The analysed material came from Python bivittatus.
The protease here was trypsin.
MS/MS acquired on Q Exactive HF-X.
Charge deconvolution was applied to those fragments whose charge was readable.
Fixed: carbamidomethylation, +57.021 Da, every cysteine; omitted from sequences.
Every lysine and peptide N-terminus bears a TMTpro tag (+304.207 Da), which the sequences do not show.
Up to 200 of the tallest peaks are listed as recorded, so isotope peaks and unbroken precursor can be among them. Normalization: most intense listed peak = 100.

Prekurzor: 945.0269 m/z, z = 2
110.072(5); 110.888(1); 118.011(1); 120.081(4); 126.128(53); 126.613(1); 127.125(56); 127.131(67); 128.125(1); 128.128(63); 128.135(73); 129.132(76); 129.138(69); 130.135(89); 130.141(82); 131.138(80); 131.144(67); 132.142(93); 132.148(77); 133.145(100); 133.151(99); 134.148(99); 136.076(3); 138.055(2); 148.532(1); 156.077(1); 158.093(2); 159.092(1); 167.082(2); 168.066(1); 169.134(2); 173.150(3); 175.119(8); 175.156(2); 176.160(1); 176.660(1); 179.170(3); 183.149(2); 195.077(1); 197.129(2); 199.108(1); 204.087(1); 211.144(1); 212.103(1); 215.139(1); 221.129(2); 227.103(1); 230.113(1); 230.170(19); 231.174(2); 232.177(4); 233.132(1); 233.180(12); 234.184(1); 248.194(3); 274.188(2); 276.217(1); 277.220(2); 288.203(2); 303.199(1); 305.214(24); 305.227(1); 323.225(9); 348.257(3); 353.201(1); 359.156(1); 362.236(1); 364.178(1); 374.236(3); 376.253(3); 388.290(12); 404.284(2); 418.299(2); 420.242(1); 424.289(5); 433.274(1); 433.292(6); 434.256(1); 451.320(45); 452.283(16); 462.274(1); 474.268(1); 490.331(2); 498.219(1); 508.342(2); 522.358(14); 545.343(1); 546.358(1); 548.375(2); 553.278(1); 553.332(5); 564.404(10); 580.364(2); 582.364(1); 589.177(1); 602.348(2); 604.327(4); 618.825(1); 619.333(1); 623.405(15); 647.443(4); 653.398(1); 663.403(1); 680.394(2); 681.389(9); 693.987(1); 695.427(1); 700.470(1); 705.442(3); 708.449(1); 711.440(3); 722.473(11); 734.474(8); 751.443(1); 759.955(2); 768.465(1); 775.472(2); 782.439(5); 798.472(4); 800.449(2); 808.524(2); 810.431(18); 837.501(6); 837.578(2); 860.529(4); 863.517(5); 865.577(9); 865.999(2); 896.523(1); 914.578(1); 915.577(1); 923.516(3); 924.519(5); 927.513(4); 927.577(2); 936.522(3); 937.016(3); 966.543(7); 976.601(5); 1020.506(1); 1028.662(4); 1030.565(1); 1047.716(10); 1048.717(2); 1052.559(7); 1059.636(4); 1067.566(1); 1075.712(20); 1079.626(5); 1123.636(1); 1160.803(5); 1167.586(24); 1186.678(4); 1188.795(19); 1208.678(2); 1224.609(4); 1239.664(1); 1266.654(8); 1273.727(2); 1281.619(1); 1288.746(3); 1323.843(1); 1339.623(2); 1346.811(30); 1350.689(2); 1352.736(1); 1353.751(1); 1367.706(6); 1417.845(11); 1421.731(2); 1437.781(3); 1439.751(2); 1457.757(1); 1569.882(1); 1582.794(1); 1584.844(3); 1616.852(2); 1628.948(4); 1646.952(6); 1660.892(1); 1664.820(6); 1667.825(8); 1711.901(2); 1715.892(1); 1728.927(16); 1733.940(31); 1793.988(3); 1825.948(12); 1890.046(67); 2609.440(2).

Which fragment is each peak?
mz,ion
451.320,y1
522.358,y2
623.405,y3
722.473,y4
837.501,y5
966.543,y6
1079.626,y7
1208.678,y8
1437.781,y10
452.283,b1
553.332,b2
681.389,b3
810.431,b4
923.516,b5
1052.559,b6
1167.586,b7
1266.654,b8
1367.706,b9
705.442,y4-NH3
424.289,a1
653.398,a3
782.439,a4
936.522,p-NH3²⁺
359.156,int(TQE)
120.081,imm(F)
305.214,whole tag
126.128,reporter
127.125,reporter
127.131,reporter
128.125,reporter
128.128,reporter
128.135,reporter
129.132,reporter
129.138,reporter
130.135,reporter
130.141,reporter
131.138,reporter
131.144,reporter
132.142,reporter
132.148,reporter
133.145,reporter
133.151,reporter
134.148,reporter
937.016,p-NH3²⁺ M+1

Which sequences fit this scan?
FTQELQ[Deamidated]DVTAK, 99%

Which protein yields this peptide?
Titin (TTN, A0A9F5I8Y1), residues 2155 to 2165.

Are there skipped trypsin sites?
The peptide contains none.